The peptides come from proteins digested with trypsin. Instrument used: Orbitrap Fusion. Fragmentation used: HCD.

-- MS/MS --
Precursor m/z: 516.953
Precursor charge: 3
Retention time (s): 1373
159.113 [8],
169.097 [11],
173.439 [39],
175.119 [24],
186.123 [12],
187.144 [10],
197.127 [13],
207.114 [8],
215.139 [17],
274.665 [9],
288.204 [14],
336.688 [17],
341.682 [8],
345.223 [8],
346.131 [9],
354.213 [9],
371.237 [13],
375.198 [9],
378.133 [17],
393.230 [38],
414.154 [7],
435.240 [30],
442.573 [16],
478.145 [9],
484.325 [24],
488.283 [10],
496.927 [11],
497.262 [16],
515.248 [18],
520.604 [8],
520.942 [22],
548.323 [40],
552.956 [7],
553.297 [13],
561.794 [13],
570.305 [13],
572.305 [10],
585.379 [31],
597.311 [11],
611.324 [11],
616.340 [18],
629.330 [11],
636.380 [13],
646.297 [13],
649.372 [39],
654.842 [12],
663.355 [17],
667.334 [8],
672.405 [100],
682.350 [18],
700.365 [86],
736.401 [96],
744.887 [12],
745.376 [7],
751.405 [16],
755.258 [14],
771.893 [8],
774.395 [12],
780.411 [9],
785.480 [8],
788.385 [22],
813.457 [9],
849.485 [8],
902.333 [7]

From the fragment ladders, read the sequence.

The precursor appears at m/z 516.953 with charge 3+; its neutral mass is 1547.837 Da.

Start at 19.018 (water plus a proton) and follow the y series from the C-terminus:
y1 175.119: +156.101 = R
y2 288.204: +113.085 = L/I
y3 435.240: +147.036 = M(+15.99)
y4 548.323: +113.083 = L/I
y5 649.372: +101.049 = T
y6 736.401: +87.029 = S
y7 849.485: +113.084 = L/I
Going from the last y ion to the whole peptide (MH+): 699.36 = residues left unassigned

b ladder as read from the N-terminus, with a proton (1.007) as the base:
b2 186.123: +185.116 = possibly G + K (order not shown)
b(n) 572.305: +386.182 = residues left unassigned
b(n) 629.330: +57.025 = G
b(n) 700.365: +71.035 = A
b(n) 813.457: +113.092 = L/I

From these steps alone: {185.116}{386.182}GALSTLM[Oxidation]LR. L stands for leucine or isoleucine, which have the same mass.

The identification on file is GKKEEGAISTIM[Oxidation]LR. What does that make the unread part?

GK accounts for the 185.116 gap (calc. 185.116).
KEE accounts for the 386.182 gap (calc. 386.180).
Peptide mass: 1547.834 Da (calculated).

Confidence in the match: 99%
Peak identities: 169.097 -> b2-17, 175.119 -> y1, 186.123 -> b2, 274.665 -> y4^2+, 288.204 -> y2, 341.682 -> b7-18^2+, 435.240 -> y3, 484.325 -> y4-64, 548.323 -> y4, 572.305 -> b5, 611.324 -> b6-18, 629.330 -> b6, 649.372 -> y5, 672.405 -> y6-64, 682.350 -> b7-18, 700.365 -> b7, 736.401 -> y6, 813.457 -> b8, 849.485 -> y7